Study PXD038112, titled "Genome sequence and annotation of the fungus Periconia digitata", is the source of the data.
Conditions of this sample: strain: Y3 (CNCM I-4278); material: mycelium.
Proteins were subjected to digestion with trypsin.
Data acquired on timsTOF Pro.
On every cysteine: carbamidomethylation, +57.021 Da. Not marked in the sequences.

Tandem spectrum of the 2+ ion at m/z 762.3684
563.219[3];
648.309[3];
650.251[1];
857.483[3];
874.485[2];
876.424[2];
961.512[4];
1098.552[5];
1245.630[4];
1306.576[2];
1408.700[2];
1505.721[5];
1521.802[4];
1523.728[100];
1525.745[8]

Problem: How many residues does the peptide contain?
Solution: Number of residues: 13.

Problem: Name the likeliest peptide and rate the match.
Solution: DYFHSLIDSEVAK (99%)

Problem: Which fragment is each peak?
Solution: 563.219 -> b4 | 648.309 -> y6 | 650.251 -> b5 | 874.485 -> y8 | 876.424 -> b7 | 961.512 -> y9 | 1098.552 -> y10 | 1245.630 -> y11 | 1306.576 -> b11 | 1408.700 -> y12 | 1523.728 -> precursor

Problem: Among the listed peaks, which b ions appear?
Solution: b4, b5, b7 and b11.